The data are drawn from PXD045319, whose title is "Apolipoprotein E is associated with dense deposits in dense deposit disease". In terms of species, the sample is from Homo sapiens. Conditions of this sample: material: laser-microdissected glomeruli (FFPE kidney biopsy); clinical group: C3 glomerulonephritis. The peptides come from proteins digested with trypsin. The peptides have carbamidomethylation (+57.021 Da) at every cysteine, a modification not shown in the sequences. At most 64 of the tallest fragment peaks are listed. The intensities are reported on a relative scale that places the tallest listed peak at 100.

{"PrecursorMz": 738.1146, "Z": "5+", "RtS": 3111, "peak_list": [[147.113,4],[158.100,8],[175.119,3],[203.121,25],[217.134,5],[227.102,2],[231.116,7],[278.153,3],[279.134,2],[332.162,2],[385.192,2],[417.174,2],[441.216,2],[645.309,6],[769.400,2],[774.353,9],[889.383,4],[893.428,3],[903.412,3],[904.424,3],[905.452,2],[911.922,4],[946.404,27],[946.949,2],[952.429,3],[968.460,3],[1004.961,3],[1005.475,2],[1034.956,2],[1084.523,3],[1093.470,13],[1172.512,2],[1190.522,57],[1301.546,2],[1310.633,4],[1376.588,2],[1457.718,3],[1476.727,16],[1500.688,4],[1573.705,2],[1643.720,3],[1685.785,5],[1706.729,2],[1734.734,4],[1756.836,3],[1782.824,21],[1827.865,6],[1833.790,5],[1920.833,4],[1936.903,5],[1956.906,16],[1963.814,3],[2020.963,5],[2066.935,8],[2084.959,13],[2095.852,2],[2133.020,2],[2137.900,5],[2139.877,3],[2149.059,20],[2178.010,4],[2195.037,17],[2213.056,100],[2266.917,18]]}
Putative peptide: MVTALGTHWHPEHFCCVSCGEPFGDEGFHER
Probability correct: 0.90
PTMs: only the fixed ones
Elemental formula: C160H224N46O48S4
Error: -0.5 ppm
Share of listed intensity explained: 31%
From protein: Transforming growth factor beta-1-induced transcript 1 protein (TGFB1I1, O43294)
Residues: 298-328
Observed mass: 3685.537 Da
Interpreted peaks: 175.119 = y1 | 441.216 = y3 | 645.309 = y5 | 774.353 = y6 | 889.383 = y7 | 946.404 = y8 | 1093.470 = y9 | 1190.522 = y10 | 1376.588 = y12 | 231.116 = b2 | 332.162 = b3 | 1172.512 = y10-H2O | 1301.546 = y11-H2O | 385.192 = b4-H2O | 203.121 = a2 | 417.174 = internal PFGD